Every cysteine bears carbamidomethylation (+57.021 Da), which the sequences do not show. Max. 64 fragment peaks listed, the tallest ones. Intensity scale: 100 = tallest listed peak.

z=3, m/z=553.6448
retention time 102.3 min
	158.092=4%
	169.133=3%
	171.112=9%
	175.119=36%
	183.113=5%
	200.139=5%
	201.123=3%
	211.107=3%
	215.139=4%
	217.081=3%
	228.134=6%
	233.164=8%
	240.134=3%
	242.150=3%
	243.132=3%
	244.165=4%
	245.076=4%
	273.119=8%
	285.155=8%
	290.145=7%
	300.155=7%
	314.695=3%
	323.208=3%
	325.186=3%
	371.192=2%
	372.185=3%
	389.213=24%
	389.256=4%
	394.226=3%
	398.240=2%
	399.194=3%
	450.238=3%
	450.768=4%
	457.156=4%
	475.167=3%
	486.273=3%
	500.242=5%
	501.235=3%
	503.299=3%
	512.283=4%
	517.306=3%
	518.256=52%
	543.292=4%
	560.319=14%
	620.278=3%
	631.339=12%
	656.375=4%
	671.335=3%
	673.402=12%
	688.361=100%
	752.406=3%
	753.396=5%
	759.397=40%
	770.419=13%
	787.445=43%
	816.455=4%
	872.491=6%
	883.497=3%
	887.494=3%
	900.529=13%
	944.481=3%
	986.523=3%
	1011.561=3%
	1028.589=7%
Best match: FINGLNLAGIEVDRK - 60%; anything else - 40%
Observed mass: 1657.913 Da
Fragment matches: 233.164 = a2, 816.455 = y7, 887.494 = y8, 517.306 = y4

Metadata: Species listed for the study: Alteromonas macleodii and Ruegeria pomeroyi DSS-3. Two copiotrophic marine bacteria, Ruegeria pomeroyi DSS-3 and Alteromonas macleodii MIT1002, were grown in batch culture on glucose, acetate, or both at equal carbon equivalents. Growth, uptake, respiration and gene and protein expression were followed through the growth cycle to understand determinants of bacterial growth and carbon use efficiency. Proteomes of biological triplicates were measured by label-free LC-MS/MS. The sample: strain: DSS-3; material: cells; medium: acetate. Proteolysis was carried out with trypsin. The peptides were measured on Orbitrap Fusion.